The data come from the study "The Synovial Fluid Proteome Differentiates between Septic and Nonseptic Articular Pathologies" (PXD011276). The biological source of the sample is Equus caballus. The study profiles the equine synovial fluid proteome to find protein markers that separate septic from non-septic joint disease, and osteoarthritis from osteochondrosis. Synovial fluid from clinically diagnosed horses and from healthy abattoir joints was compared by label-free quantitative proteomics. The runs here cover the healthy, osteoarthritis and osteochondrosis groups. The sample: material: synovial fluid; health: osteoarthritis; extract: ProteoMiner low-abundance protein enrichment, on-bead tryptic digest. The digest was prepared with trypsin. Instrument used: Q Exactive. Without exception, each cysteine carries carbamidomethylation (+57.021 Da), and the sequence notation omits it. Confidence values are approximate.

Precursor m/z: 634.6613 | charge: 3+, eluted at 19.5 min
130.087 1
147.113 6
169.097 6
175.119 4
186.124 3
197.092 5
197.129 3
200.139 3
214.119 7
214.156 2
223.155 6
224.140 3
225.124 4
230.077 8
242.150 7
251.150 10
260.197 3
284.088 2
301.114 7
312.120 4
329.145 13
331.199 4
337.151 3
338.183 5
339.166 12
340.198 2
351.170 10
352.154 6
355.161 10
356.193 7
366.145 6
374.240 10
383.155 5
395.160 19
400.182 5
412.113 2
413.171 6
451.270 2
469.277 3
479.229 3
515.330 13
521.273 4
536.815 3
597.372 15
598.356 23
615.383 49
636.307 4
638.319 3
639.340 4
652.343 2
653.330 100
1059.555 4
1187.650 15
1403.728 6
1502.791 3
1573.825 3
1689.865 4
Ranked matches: {"VNDAVTN(deam)DRVQTTRPSK": "95%"}
Share of listed intensity explained: 17%; Bond coverage: 8 of 16; Precursor neutral mass: 1900.962 Da; Stretches of unproven order: V1-N2, T6-N7, R9-R14, P15-S16
Peak labels: 147.113 (y1), 331.199 (y3), 536.815 (y9++), 1187.650 (y10), 1403.728 (y12), 1502.791 (y13), 1573.825 (y14), 214.119 (b2), 329.145 (b3), 400.182 (b4), 130.087 (y1-NH3), 197.092 (b2-NH3), 312.120 (b3-NH3), 383.155 (b4-NH3), 186.124 (a2)